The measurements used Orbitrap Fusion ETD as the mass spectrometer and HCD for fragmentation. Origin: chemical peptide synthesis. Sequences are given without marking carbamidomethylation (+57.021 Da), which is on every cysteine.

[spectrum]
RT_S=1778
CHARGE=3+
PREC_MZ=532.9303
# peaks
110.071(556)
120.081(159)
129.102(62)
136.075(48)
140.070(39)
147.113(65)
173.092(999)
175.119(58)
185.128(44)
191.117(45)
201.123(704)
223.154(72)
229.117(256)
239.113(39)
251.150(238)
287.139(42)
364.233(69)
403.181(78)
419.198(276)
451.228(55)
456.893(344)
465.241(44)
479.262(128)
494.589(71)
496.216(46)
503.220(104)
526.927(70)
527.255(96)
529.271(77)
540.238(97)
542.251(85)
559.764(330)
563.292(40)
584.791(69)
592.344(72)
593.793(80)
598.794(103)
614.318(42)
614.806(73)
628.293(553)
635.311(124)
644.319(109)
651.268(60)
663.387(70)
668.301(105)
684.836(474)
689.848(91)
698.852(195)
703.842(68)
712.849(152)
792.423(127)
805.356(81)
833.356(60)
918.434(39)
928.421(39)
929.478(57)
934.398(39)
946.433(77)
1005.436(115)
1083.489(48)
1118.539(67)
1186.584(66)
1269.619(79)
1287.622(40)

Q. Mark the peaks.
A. {"y2": 173.092, "y5": 540.238, "y6": 668.301, "y7": 805.356, "y7(2+)": 403.181, "y8": 934.398, "y9": 1005.436, "y9(2+)": 503.220, "y10(2+)": 559.764, "y11(2+)": 628.293, "y11(3+)": 419.198, "y12(2+)": 684.836, "y12(3+)": 456.893, "y13(3+)": 494.589, "b2": 229.117, "b4": 479.262, "b5": 592.344, "b6": 663.387, "b7": 792.423, "b8": 929.478, "b8(2+)": 465.241, "b9(2+)": 529.271, "b10": 1186.584, "b10(2+)": 593.793, "b11": 1287.622, "b11(2+)": 644.319, "b12(2+)": 712.849, "y6-17": 651.268, "b10-18(2+)": 584.791, "b11-18": 1269.619, "b11-18(2+)": 635.311, "b12-18(2+)": 703.842, "a2": 201.123, "parent-18(3+)": 526.927, "parent-17(3+)": 527.255, "int LA": 185.128, "int LH-28": 223.154, "int TH": 239.113, "int LH": 251.150, "int ILH": 364.233, "int HLAE": 451.228, "int HQET": 496.216, "immonium H": 110.071}

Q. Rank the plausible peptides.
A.
1. DILHLAEHQETHPG, firm, 99%